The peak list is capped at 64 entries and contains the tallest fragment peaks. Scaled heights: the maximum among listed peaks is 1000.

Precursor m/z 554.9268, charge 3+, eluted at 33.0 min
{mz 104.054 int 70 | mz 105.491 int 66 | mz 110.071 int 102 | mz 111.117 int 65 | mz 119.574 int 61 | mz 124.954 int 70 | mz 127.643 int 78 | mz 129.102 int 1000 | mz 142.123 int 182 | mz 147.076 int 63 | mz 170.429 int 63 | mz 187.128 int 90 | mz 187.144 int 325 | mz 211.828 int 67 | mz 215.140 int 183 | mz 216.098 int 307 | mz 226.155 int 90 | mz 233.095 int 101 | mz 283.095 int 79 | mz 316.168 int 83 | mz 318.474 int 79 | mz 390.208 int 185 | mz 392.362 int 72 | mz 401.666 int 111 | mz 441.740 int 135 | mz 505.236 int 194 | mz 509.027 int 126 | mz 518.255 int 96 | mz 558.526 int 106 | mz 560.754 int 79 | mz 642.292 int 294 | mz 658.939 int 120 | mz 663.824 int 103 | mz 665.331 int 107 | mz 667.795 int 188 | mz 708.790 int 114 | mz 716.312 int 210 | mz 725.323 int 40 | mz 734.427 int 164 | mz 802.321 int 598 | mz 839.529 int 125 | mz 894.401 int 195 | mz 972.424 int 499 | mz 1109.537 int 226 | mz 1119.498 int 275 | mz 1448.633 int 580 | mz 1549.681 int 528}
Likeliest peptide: ITNTNFGIC(cam)HDAGRS 99%
Error: +0.3 ppm; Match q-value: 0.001; Source protein: Colipase (CLPS, P04118); Organism: Homo sapiens
Peak assignments: 110.071 imm(H), 187.144 a2, 215.140 b2, 216.098 internal TN, 390.208 y4, 401.666 y7 2+, 505.236 y5, 642.292 y6, 667.795 y12 2+, 716.312 y13-NH3 2+, 802.321 y7, 972.424 y9, 1119.498 y10, 1448.633 y13, 1549.681 y14

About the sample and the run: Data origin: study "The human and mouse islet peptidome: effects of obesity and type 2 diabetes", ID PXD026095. Species listed for the study: Homo sapiens and Mus musculus. Which protease was used? None; the peptides were measured undigested. Instrument of acquisition: Q Exactive.